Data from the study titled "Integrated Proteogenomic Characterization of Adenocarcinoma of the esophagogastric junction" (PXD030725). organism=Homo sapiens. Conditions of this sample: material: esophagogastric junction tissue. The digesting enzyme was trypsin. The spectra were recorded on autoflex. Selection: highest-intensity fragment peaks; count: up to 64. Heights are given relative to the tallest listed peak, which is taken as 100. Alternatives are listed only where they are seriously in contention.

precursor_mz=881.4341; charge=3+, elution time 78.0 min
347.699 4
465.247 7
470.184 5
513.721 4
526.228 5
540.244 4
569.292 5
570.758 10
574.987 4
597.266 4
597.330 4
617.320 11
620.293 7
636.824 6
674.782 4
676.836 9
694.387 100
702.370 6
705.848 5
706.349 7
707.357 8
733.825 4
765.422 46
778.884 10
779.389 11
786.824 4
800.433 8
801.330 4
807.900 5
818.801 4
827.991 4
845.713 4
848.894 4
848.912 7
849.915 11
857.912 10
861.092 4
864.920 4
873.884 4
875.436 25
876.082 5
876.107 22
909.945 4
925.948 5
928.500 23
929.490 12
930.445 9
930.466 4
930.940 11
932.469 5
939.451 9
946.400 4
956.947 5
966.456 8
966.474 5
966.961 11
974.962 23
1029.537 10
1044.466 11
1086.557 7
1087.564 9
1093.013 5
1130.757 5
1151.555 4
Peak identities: 597.33: y5, 694.39: y6, 347.70: y6++, 765.42: y7, 928.50: y8, 1029.54: y9, 1086.56: y10, 617.32: y11++, 702.37: y13++, 800.43: y15++, 570.76: b10++, 620.29: b11++, 676.84: b12++, 778.88: b14++, 857.91: b16++, 939.45: b17++, 974.96: b18++, 636.82: y12-H2O++, 930.47: y17-H2O++, 513.72: b9-NH3++, 848.91: b16-H2O++, 930.45: b17-H2O++, 930.94: b17-NH3++, 966.46: b18-NH3++, 875.44: prec-H2O+++, 779.39: b14++ isotope, 966.96: b18-NH3++ isotope, 1087.56: y10 isotope
Best candidate: VELNDGHFMPVLGFGTYAPPEVPR
Certainty: 90%
Modified residues: none
Elemental formula: C122H180N30O34S
Calculated monoisotopic mass: 2641.2999 Da
Share of listed intensity explained: 66%
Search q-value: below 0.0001
Observed mass: 2641.280 Da
Order not shown by the fragments: V1-M9, P20-R24